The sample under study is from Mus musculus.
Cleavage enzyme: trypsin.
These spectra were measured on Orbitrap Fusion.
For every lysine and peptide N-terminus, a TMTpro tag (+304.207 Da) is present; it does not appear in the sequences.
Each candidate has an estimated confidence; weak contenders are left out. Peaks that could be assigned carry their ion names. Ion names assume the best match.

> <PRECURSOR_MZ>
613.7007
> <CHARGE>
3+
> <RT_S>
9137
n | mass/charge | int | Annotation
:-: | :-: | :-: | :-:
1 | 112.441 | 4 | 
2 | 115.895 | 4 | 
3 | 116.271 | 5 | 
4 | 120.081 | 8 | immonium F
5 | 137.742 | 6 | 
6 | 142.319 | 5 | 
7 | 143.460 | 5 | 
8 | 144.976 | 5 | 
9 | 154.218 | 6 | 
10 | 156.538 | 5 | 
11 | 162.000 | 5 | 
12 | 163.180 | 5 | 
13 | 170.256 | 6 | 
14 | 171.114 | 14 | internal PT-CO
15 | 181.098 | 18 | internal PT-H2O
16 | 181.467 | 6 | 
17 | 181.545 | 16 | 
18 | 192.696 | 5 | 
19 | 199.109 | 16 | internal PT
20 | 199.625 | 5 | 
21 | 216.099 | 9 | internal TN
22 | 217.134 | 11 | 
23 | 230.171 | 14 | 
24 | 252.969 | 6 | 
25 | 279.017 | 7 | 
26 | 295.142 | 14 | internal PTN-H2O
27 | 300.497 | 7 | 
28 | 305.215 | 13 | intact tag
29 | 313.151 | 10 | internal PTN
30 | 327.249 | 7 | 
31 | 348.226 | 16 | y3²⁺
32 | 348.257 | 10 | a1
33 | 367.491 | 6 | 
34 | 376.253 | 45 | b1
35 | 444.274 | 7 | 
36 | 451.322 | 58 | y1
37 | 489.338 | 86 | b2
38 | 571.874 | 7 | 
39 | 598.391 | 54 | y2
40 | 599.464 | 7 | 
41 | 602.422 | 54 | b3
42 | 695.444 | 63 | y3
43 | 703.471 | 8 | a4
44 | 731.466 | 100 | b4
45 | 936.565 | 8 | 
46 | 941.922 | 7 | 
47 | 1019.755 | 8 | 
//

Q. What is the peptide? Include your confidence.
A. ALLEPTNTPFK
Assignment confidence: 0.99